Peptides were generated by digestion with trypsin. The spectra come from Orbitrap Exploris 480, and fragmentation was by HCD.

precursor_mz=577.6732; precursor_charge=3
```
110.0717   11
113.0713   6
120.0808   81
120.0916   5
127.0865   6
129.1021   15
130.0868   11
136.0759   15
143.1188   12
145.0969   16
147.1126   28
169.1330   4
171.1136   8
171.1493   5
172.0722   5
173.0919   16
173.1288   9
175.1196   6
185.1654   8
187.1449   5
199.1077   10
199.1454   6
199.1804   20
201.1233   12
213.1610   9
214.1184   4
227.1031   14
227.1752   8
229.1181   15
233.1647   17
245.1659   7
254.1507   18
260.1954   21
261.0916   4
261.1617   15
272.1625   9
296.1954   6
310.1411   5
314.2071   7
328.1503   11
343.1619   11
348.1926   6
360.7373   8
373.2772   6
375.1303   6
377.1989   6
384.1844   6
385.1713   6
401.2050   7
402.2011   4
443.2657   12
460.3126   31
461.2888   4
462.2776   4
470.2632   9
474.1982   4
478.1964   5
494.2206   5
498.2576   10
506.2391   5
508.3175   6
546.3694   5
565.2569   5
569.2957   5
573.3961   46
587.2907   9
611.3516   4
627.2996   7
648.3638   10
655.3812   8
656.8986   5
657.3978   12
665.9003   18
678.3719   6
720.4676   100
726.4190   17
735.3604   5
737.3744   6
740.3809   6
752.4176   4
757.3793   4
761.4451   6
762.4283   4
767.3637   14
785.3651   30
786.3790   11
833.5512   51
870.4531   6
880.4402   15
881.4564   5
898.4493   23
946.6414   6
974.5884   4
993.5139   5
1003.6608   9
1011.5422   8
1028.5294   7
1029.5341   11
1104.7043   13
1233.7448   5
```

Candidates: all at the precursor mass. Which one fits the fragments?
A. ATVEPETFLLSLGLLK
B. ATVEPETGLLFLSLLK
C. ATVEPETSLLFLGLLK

B
In terms of matched b and y ions, the counts are 13 for A, 22 for B and 13 for C.

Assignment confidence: 99%
Fragment ions: {"y1 +K": 147.1126, "y2 +L": 260.1954, "y3 +L": 373.2772, "y3^2": 187.1449, "y4 +S": 460.3126, "y5 +L": 573.3961, "y6 +F": 720.4676, "y6^2": 360.7373, "y7 +L": 833.5512, "y8 +L": 946.6414, "y9 +G": 1003.6608, "y10 +T": 1104.7043, "y11 +E": 1233.7448, "y12^2 +P": 665.9003, "b2 +AT": 173.0919, "b3 +V": 272.1625, "b4 +E": 401.2050, "b5 +P": 498.2576, "b6 +E": 627.2996, "b8 +TG": 785.3651, "b9 +L": 898.4493, "b10 +L": 1011.5422, "y1-H2O": 129.1021, "y1-NH3": 130.0868, "y12-H2O^2": 656.8986, "y12-NH3^2": 657.3978, "b3-H2O": 254.1507, "b8-H2O": 767.3637, "b9-H2O": 880.4402, "b10-H2O": 993.5139, "a2": 145.0969, "a5": 470.2632, "a8": 757.3793, "a9": 870.4531, "int GL-CO": 143.1188, "int GL": 171.1136, "int TV-CO": 173.1288, "int EP-CO": 199.1077, "int LL-CO": 199.1804, "int TV": 201.1233, "int EP": 227.1031, "int LL": 227.1752, "int VE": 229.1181, "int LF-CO": 233.1647, "int LF": 261.1617, "int LSL-H2O": 296.1954, "int PET-H2O": 310.1411, "int LSL": 314.2071, "int PET": 328.1503, "int FLS": 348.1926, "int PETG": 385.1713, "immonium F": 120.0808}